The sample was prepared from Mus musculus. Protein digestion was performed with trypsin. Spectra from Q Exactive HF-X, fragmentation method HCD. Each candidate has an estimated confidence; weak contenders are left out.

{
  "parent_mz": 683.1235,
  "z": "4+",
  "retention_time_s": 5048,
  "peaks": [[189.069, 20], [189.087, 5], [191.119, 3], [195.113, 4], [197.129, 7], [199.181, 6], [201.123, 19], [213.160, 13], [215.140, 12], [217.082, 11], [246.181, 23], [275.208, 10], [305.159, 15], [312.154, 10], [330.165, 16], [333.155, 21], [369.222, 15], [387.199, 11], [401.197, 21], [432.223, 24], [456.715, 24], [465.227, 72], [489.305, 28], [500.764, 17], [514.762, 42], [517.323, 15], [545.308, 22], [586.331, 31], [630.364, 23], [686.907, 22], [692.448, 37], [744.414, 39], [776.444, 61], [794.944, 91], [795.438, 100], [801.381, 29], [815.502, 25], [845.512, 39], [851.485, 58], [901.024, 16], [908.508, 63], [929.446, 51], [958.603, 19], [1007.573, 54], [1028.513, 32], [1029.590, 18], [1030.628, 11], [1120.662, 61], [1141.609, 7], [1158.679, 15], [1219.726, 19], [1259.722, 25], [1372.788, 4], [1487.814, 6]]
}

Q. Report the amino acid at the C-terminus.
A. It is lysine (K).

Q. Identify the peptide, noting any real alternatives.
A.
- KTAHSFEQVLTDITEAIKLDSGVVK, 0.99

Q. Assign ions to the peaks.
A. y15^2+ 794.944, b8^2+ 465.227, y16^2+ 851.485, b8 929.446, b9^2+ 514.762, y8 845.512, y14^2+ 744.414, b9 1028.513, y6-H2O 586.331, b7 801.381, y5 489.305, y12 1259.722, b8-NH3^2+ 456.715, y12^2+ 630.364, y2 246.181, y13^2+ 686.907, b7^2+ 401.197, y9 958.603, y19^2+ 1029.590, internal LTD 330.165, y17^2+ 901.024, y11 1158.679, internal VL 213.160, internal LT 215.140, internal TD 217.082, internal LTD-H2O 312.154, b10 1141.609, internal LT-H2O 197.129, y14 1487.814, internal TD-CO 189.087, y13 1372.788

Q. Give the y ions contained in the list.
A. y2, y5, y8, y9, y11, y12, y13, y14, y15, y16, y17 and y19.

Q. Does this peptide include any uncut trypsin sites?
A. 2 missed, following K1 and K18.

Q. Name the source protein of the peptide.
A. Serine/threonine-protein kinase DCLK2 (Dclk2, Q6PGN3), residues 218 to 242.

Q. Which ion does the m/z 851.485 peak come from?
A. Ion y16^2+ is the peak at m/z 851.485: the last 16 residues (LTDITEAIKLDSGVVK), charge 2+.